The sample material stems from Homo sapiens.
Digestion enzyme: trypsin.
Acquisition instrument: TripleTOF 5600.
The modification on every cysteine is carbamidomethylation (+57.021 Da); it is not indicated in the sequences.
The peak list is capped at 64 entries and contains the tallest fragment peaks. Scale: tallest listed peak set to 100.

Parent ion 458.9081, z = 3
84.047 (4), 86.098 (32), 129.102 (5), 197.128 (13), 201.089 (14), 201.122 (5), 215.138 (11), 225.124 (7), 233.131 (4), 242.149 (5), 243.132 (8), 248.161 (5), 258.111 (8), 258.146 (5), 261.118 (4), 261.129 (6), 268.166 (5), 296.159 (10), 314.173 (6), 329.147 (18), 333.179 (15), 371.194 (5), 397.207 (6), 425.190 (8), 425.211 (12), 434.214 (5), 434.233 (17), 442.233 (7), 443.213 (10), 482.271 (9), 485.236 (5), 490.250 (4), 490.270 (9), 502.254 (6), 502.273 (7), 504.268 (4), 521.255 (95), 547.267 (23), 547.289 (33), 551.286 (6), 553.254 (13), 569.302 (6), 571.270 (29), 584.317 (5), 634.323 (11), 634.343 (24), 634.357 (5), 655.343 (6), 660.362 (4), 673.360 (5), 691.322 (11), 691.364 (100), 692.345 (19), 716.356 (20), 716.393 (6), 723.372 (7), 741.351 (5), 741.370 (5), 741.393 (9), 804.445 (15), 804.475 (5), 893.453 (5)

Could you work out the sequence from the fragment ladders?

Since the precursor at m/z 458.9081 has charge 3+, its neutral mass is 1373.702 Da.

The y ions, taken from the C-terminus, build up from water plus a proton (19.018):
y ion 333.179: +314.161 = a gap consistent with K + W
y ion 434.233: +101.054 = T
y ion 521.255: +87.022 = S
y ion 634.343: +113.088 = L/I
y ion 691.364: +57.021 = G
y ion 804.445: +113.081 = L/I
End of the y ladder to MH+: 570.26 = an unread stretch

Reading from the N-terminal end, the b series starts at a proton (1.007):
b2 243.132: +242.125 = a gap consistent with E + L/I, or K + N
b3 314.173: +71.041 = A
b4 443.213: +129.040 = E
b5 571.270: +128.057 = Q
b7 741.370: +170.100 = a gap consistent with A + V, or G + L/I

What the steps support is [242.125]AEQLGLST[314.161]; they leave the rest open. I and L are not distinguished.

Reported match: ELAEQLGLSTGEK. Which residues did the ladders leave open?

EL weighs 242.127, for the gap of 242.125.
GEK weighs 314.159, for the gap of 314.161.
Calculated mass 1373.704 Da; observed 1373.702 Da.

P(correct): 0.99
Fragment assignments: 86.098 immonium L/I, 129.102 y1-H2O+, 201.122 internal LS, 215.138 a2+, 225.124 b2-H2O+, 242.149 internal QL, 243.132 b2+, 258.111 internal EQ, 258.146 y2-H2O+, 261.129 y5++, 296.159 b3-H2O+, 314.173 b3+, 329.147 internal AEQ, 333.179 y3+, 371.194 internal EQL, 425.211 b4-H2O+, 434.233 y4+, 442.233 internal LAEQ, 443.213 b4+, 521.255 y5+, 553.254 b5-H2O+, 571.270 b5+, 634.343 y6+, 673.360 y7-H2O+, 691.364 y7+, 723.372 b7-H2O+, 741.370 b7+, 804.445 y8+